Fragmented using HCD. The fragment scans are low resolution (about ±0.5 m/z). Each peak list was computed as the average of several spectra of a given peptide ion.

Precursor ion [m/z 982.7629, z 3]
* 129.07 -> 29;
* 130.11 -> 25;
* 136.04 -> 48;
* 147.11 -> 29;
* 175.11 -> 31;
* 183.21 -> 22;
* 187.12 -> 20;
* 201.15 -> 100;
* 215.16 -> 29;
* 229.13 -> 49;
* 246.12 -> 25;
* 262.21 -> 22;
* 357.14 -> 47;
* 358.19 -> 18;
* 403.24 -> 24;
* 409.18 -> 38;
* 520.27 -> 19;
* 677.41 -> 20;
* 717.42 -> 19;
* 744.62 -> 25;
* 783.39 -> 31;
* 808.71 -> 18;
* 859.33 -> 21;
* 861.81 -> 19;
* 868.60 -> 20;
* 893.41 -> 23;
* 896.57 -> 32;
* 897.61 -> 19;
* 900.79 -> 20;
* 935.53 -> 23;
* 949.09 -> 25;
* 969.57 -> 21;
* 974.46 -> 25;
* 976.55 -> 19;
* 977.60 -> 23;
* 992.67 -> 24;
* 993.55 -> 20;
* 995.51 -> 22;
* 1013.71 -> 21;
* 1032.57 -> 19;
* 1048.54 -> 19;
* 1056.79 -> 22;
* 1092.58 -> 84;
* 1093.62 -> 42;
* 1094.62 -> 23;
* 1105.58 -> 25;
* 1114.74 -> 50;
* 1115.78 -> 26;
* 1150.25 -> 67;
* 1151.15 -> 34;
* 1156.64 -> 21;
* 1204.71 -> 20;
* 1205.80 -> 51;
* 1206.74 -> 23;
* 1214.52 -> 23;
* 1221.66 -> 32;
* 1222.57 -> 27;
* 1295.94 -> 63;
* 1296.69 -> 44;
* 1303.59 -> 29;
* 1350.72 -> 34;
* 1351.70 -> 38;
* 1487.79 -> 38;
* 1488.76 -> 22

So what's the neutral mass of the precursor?
(m/z − 1.00728) × 3 = 2945.267 Da.

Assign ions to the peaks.
  136.04 imm. Y
  175.11 y1
  201.15 a2
  229.13 b2
  262.21 y2
  357.14 b3
  409.18 y3
  520.27 b4
  744.62 y12²⁺
  783.39 y6
  896.57 y7
  897.61 y7 M+1
  949.09 y15²⁺
  976.55 b16²⁺
  977.60 y8-H2O
  992.67 y16²⁺
  995.51 y8
  1056.79 y17²⁺
  1092.58 y9
  1093.62 y9 M+1
  1105.58 y18-H2O²⁺
  1114.74 y18²⁺
  1150.25 y19²⁺
  1214.52 y20²⁺
  1221.66 y10
  1222.57 y10 M+1
  1295.94 y21²⁺
  1350.72 y11
  1487.79 y12
  1488.76 y12 M+1

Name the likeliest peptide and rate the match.
DLQYQADESFMMHEEPVLC[+57.0215]VDFSR
Probability correct: 99%